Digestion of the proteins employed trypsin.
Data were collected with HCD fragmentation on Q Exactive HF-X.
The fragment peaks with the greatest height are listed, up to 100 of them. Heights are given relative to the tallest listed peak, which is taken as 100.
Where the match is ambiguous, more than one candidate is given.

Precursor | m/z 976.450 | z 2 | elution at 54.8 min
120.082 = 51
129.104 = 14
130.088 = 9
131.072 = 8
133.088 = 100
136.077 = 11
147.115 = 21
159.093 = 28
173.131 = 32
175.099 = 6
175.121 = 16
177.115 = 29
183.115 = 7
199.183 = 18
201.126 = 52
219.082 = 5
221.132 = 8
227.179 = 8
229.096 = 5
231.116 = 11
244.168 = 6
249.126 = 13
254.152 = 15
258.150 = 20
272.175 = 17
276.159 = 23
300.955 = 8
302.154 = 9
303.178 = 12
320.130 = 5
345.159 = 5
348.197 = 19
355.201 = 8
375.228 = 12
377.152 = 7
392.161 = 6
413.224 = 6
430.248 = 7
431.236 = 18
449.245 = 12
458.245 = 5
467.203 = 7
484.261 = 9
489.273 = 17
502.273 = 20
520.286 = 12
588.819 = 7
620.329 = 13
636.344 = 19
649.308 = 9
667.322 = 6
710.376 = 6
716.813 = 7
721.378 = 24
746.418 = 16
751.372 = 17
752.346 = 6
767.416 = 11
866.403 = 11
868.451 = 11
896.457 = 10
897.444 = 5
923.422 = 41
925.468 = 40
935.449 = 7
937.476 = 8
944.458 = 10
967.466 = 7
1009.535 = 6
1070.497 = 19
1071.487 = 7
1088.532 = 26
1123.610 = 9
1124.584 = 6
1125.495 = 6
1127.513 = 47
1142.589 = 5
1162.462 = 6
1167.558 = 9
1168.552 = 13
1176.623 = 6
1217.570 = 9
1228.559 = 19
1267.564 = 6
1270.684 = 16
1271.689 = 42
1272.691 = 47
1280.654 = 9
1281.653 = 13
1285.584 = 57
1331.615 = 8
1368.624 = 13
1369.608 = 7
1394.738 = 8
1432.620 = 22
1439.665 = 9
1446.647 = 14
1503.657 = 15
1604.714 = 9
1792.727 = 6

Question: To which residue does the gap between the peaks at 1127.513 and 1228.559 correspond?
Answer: A difference of 101.046 is observed; it matches threonine (T), residue mass 101.048.

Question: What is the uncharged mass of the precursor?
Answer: (m/z − 1.00728) × 2 = 1950.885 Da.

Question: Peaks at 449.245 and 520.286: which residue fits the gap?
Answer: The distance between the peaks is 71.041, which fits the residue mass of alanine (A), 71.037.

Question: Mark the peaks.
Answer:
| m/z | ion |
|---|---|
| 120.082 | imm F |
| 129.104 | y1-H2O |
| 130.088 | y1-NH3 |
| 147.115 | y1 |
| 173.131 | a2 |
| 183.115 | b2-H2O |
| 201.126 | b2 |
| 219.082 | internal AM(+15.99) |
| 221.132 | internal FT-CO |
| 231.116 | internal FT-H2O |
| 249.126 | internal FT |
| 258.150 | y2-H2O |
| 276.159 | y2 |
| 320.130 | internal TAM(+15.99) |
| 348.197 | b3 |
| 375.228 | y3 |
| 377.152 | internal DFN |
| 431.236 | b4-H2O |
| 449.245 | b4 |
| 467.203 | internal FTAM(+15.99) |
| 489.273 | y4 |
| 502.273 | b5-H2O |
| 520.286 | b5 |
| 636.344 | y5 |
| 649.308 | b6-H2O |
| 667.322 | b6 |
| 716.813 | y13^2+ |
| 751.372 | y6 |
| 866.403 | y7 |
| 923.422 | y8 |
| 944.458 | precursor-CH4SO^2+ |
| 1070.497 | y9 |
| 1127.513 | y10 |
| 1228.559 | y11 |
| 1267.564 | y12-H2O |
| 1285.584 | y12 |
| 1368.624 | y13-CH4SO |
| 1432.620 | y13 |
| 1439.665 | y14-CH4SO |
| 1503.657 | y14 |
| 1604.714 | y15 |

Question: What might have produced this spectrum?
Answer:
  SLFTAM(+15.99)GTGFGDDFNVEK - 99%

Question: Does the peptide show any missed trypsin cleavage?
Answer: There are none.